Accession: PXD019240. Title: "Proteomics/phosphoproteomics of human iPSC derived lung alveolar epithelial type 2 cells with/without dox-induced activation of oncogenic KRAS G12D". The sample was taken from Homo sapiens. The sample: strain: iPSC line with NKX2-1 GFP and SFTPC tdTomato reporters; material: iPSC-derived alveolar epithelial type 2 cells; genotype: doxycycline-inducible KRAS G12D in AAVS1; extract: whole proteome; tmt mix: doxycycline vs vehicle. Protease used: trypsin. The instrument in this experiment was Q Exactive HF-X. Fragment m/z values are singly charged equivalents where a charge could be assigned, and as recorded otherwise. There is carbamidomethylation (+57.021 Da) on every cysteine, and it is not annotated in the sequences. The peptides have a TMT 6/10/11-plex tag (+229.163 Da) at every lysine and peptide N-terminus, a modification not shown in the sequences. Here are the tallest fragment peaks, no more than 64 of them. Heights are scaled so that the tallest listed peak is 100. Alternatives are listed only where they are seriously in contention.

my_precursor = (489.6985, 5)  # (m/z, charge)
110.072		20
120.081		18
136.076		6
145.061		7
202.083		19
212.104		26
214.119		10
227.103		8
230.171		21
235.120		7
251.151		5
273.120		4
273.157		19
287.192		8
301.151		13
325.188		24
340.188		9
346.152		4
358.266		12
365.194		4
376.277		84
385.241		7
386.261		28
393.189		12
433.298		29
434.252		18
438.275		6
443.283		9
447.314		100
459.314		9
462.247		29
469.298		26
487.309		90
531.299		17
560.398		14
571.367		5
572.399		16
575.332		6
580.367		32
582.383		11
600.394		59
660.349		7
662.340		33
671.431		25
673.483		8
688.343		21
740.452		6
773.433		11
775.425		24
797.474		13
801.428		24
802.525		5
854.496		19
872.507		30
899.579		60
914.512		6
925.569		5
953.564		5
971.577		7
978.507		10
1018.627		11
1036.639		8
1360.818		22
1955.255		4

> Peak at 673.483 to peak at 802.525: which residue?
The gap is 129.042, which matches glutamate (E), residue mass 129.043.

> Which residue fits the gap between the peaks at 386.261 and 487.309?
Between the peaks lies a gap of 101.048, matching threonine (T), for which the residue mass is 101.048.

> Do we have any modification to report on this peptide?
No reportable modification.

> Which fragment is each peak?
y(2) = 447.314, b(3) = 487.309, y(1) = 376.277, y(6) = 899.579, b(4) = 600.394, b(8) = 872.507, PNIH internal = 462.247, b(2) = 386.261, b(3)-H2O = 469.298, PN internal = 212.104, b(5) = 671.431, LPN internal = 325.188, y(10) = 1360.818, tag ion = 230.171, PNIHPE internal = 688.343, immonium H = 110.072, SGG internal = 202.083, b(8)-H2O = 854.496, a(4) = 572.399, y(3) = 560.398, b(7)-H2O = 797.474, SGGV internal = 301.151, a(2) = 358.266, y(7)-H2O = 1018.627, b(4)-H2O = 582.383, GGV internal = 214.119, a(3) = 459.314, PEL internal = 340.188, PE internal = 227.103, y(4) = 673.483, y(7) = 1036.639, b(1) = 287.192, HP internal = 235.120, SG internal = 145.061, b(9) = 971.577, LPNI internal = 438.275, b(6)-H2O = 740.452, IH internal = 251.151, y(5) = 802.525, b(9)-H2O = 953.564, NIH internal = 365.194, ASGG internal = 273.120

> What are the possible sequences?
1. GVTIASGGVLPNIHPELLAK (firm)